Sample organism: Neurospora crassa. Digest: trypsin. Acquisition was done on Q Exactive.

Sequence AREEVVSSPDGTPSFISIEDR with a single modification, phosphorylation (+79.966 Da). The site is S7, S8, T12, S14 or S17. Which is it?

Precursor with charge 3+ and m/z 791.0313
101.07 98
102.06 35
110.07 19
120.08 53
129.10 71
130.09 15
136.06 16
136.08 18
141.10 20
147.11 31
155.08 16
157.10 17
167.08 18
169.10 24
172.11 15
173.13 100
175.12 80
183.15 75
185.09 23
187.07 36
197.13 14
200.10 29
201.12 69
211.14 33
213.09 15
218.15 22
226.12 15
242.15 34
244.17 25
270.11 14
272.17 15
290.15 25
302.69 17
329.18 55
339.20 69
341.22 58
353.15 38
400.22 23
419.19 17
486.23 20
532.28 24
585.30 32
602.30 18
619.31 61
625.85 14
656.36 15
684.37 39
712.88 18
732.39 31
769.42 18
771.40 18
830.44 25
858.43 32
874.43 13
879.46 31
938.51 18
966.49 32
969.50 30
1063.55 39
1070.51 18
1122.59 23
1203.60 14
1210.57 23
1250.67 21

The site is T12: AREEVVSSPDGT[Phospho]PSFISIEDR. y8 at 966.49 and y9 at 1063.55 will fit T12 but will not fit S14. Judged by b8 at 858.43 and b10 at 1070.51, the fit is to T12 and not to S8. b7 at 771.40, b8 at 858.43 and b10 at 1070.51 can be explained by T12 but not by S7.

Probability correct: 98%
Assignments: imm. E = 102.06, imm. F = 120.08, y1 = 175.12, int(PDG) = 270.11, y2 = 290.15, y3 = 419.19, b4 = 486.23, y4 = 532.28, b5 = 585.30, y11-H3PO4^2+ = 602.30, y5 = 619.31, b6 = 684.37, y6 = 732.39, b7 = 771.40, a8 = 830.44, b8 = 858.43, y7 = 879.46, y8 = 966.49, y9 = 1063.55, b10 = 1070.51, y11-H3PO4 = 1203.60, b12-H3PO4 = 1210.57